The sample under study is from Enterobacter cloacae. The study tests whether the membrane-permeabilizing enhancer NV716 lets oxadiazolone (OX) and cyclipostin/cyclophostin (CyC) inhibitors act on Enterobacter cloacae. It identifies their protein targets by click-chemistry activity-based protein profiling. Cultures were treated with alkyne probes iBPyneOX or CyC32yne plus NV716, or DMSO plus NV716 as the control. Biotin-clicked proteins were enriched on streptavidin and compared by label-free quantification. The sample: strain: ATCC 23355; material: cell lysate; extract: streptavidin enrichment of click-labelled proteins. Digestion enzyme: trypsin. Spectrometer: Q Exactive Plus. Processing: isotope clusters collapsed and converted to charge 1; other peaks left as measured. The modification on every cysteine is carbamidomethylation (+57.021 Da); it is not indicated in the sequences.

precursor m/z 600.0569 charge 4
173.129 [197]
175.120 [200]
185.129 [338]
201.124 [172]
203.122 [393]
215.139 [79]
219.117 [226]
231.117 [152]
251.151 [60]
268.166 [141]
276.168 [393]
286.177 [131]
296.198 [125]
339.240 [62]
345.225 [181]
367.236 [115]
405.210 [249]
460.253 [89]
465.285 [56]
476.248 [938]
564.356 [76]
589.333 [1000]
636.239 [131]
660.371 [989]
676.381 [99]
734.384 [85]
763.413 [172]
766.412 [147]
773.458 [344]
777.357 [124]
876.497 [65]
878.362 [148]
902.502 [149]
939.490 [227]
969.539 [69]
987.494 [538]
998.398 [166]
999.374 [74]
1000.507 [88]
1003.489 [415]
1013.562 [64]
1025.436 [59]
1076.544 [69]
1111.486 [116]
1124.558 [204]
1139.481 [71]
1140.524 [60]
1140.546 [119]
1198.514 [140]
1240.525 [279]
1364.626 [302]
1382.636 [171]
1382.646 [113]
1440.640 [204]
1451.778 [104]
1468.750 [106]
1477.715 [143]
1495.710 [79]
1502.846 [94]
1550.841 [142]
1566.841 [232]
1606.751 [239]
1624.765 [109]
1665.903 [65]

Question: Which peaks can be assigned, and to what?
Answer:
* 175.120 = y1 +R
* 276.168 = y2 +T
* 405.210 = y3 +E
* 476.248 = y4 +A
* 589.333 = y5 +L
* 660.371 = y6 +A
* 773.458 = y7 +I
* 902.502 = y8 +E
* 185.129 = b2 +IA
* 286.177 = b3 +T
* 1382.636 = b13
* 1495.710 = b14 +I
* 1624.765 = b15 +E
* 268.166 = b3-H2O
* 367.236 = b4-H2O
* 1364.626 = b13-H2O
* 1477.715 = b14-H2O
* 1606.751 = b15-H2O
* 173.129 = TV-CO internal
* 201.124 = TV internal
* 636.239 = PHGNDD internal

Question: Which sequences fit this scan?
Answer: IATVTNFPHGNDDIEIALAETR
Estimated confidence: 99%
Close rivals: -